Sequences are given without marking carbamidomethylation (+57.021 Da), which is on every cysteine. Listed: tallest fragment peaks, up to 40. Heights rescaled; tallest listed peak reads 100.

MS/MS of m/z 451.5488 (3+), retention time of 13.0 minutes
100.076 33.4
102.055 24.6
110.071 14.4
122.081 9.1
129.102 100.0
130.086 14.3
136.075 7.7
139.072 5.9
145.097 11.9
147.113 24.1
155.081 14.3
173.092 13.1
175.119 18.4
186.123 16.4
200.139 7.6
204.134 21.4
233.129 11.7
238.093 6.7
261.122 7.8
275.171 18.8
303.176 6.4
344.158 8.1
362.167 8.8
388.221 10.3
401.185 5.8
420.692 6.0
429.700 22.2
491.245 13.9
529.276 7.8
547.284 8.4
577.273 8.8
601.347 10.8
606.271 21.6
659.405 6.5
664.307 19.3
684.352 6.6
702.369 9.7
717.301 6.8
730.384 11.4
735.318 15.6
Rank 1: GKPYTAEDSEAGK - 99%
Mods: none
Intensity explained: 51%
Bond coverage: 8 of 12
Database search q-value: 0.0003
Fragment annotation: y1-H2O (129.102), imm. E (102.055), y1 (147.113), y6 (606.271), y2 (204.134), y3 (275.171), b2 (186.123), y7 (735.318), y1-NH3 (130.086), y5 (491.245), b5 (547.284), b5-H2O (529.276), imm. Y (136.075), y7-H2O (717.301)

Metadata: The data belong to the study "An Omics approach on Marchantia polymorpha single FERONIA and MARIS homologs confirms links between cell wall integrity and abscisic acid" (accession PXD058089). Sample origin: Marchantia polymorpha. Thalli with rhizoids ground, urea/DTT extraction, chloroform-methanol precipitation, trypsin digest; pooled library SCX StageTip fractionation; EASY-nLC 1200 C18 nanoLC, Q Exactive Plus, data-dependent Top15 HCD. Conditions of this sample: run type: fraction series; material: thallus with rhizoids; pooled conditions: Tak-1, Tak-2, Mpfer-1, Mpmri-1; extract: strong cation exchange fractionation; fraction: SCX fraction 6. Proteins were subjected to digestion with trypsin. MS2 spectra: HCD, acquired on Q Exactive Plus.